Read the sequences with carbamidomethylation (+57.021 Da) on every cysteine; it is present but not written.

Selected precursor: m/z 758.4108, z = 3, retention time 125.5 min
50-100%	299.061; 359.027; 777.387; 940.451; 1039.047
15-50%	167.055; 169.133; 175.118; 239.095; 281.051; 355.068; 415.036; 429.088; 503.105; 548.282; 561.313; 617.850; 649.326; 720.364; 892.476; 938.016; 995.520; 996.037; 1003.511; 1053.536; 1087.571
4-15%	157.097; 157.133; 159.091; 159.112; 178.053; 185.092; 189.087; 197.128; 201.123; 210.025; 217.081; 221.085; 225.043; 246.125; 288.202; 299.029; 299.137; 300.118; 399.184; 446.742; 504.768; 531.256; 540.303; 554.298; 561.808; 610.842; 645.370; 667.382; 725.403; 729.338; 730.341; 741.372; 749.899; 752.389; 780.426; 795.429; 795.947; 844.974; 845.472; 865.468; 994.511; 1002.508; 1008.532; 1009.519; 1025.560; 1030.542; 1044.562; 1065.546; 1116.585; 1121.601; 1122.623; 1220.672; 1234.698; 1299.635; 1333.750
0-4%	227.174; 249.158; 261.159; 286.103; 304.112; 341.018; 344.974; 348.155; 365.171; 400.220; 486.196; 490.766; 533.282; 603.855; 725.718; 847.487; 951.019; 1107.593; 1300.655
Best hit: VPSDWVRPGILLYGATPFER [almost certain]
Mods: none
Formula: C107H161N27O28
Theoretical neutral mass: 2272.2004 Da
Intensity explained: 43%
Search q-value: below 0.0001
Protein: Alanine racemase, catabolic (dadX, Q9HTQ2)
Protein positions: 202-221
Protein's organism: Pseudomonas aeruginosa
Observed mass: 2272.211 Da
Order taken from the database: V6-G9, P17-E19
Fragment annotation: 157.097 PS-CO internal; 159.091 imm W; 169.133 a2; 175.118 y1; 185.092 PS internal; 197.128 b2; 227.174 IL internal; 300.118 PSD internal; 399.184 b4; 486.196 PSDW internal; 531.256 y4-NH3; 548.282 y4; 554.298 b10 2+; 610.842 b11 2+; 649.326 y5; 667.382 b12 2+; 720.364 y6; 777.387 y7; 844.974 y15 2+; 845.472 y15 2+ iso1; 938.016 y16 2+; 940.451 y8; 994.511 b9; 995.520 y17 2+; 1030.542 y18-NH3 2+; 1039.047 y18 2+; 1053.536 y9; 1087.571 y19 2+; 1107.593 b10; 1220.672 b11; 1333.750 b12

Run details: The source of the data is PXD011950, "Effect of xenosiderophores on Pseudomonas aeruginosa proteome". Sample source (organism): Pseudomonas aeruginosa PAO1. The study asks how Pseudomonas aeruginosa changes its proteome when it senses siderophores made by other microbes (xenosiderophores). PAO1 was grown under iron starvation with or without different xenosiderophores, and cell lysates were analysed by shotgun proteomics in biological triplicates. Sample conditions: strain: PAO1; material: cell lysate; medium: iron-starvation medium. Proteolytic enzyme: trypsin. The spectra were recorded on Q Exactive.